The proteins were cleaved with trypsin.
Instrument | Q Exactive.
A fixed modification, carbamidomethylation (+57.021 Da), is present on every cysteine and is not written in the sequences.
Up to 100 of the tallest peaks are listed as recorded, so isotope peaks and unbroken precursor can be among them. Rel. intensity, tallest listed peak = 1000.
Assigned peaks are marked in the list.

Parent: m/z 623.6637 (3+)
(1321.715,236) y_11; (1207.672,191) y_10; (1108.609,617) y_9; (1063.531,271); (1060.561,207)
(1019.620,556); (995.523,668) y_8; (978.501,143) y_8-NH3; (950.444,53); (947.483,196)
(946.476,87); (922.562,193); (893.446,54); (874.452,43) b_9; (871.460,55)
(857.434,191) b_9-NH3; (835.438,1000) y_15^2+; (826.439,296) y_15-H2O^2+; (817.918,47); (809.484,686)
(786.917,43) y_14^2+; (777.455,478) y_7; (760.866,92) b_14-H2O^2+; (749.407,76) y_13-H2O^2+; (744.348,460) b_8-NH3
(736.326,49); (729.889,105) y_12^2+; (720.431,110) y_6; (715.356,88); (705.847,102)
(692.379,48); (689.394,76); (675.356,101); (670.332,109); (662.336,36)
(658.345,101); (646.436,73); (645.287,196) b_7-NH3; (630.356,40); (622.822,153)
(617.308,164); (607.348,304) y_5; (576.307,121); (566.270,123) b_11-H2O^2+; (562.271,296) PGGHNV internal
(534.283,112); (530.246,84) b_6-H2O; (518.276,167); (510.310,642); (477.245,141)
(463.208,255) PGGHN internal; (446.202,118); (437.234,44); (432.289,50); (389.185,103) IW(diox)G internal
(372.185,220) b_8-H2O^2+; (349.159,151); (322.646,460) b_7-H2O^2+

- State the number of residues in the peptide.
  Residue count: 17.

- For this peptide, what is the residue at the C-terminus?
  Lysine, symbol K.

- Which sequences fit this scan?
  QAPGGHNVIW(diox)GLFEALK (0.90)